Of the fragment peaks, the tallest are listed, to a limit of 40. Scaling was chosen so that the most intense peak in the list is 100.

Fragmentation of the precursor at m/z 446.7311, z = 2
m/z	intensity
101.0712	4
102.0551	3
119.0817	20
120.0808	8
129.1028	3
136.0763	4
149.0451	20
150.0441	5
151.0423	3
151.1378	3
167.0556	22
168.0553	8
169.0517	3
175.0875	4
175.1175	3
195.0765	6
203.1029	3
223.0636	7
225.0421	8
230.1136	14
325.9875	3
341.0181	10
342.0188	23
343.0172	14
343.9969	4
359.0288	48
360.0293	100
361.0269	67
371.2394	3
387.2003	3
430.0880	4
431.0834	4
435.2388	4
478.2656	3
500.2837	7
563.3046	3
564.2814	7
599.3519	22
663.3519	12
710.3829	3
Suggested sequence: TQVELM[Oxidation]R, probability 0.90
Monoisotopic mass: 891.4484 Da
Bond coverage: 4 of 6
Taxon: Homo sapiens
Residues the ladder does not order: T1-Q2, L5-M6
Ion assignments: 599.3519 y5-64, 230.1136 b2, 663.3519 y5, 500.2837 y4-64, 564.2814 y4, 101.0712 Imm-Q, 435.2388 y3, 387.2003 y6-18^2+, 371.2394 y3-64, 175.1175 y1, 102.0551 Imm-E

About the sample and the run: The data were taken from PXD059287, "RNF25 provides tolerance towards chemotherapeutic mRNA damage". Taxonomy: Homo sapiens. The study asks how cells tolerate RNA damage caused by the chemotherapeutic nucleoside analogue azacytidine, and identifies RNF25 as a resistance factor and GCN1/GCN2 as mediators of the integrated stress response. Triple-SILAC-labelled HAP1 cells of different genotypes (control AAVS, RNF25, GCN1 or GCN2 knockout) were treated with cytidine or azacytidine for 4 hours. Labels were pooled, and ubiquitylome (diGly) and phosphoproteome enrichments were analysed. Recorded for this sample: strain: HAP1; material: cells; dose: 5 µM; time: 4 hours; extract: diGly (ubiquitin remnant) peptide enrichment. Digestion of the proteins employed trypsin. The fragmentation method was HCD, and the measurements were made on Q Exactive Plus.